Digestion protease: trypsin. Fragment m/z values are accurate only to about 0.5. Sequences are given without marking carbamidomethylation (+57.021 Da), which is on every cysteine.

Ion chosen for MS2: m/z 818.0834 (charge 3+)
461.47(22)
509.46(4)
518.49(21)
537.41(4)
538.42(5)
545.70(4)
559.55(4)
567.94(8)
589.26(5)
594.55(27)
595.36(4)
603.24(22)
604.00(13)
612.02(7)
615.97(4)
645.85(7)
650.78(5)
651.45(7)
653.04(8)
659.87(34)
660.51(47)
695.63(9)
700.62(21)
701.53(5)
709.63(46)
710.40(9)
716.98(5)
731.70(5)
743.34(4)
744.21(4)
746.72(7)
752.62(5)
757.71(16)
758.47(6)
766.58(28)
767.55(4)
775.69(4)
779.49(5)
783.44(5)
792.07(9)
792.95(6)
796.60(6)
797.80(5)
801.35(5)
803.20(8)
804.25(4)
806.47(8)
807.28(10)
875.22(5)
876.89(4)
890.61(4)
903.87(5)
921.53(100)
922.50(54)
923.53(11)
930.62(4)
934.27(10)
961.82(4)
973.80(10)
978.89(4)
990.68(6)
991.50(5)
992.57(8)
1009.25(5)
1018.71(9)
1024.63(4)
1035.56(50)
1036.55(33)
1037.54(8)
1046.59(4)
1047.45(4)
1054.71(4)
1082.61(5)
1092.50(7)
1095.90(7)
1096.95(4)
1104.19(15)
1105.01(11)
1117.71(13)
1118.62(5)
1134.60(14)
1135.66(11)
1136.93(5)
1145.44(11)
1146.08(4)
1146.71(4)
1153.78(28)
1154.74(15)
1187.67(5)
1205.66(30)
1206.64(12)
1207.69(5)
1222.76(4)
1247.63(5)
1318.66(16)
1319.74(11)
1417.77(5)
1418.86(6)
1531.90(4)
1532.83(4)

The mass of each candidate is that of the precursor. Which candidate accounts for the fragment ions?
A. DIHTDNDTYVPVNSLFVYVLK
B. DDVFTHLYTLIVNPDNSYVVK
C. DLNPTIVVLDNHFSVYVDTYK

Answer: B
Matched b and y ions: 5 for A, 22 for B and 4 for C.

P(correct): 99%
Peak annotations: 921.53: y8, 461.47: y8^2+, 1035.56: y9 +N, 518.49: y9^2+, 1134.60: y10 +V, 567.94: y10^2+, 1247.63: y11 +I, 1092.50: b9, 1205.66: b10 +L, 603.24: b10^2+, 1318.66: b11 +I, 659.87: b11^2+, 1417.77: b12 +V, 709.63: b12^2+, 1531.90: b13 +N, 766.58: b13^2+, 1054.71: b18^2+, 1104.19: b19^2+ +V, 1153.78: b20^2+ +V, 594.55: b10-H2O^2+, 700.62: b12-H2O^2+, 922.50: y8 iso1, 1036.55: y9 iso1, 1135.66: y10 iso1, 1206.64: b10 iso1, 1319.74: b11 iso1, 1532.83: b13 iso1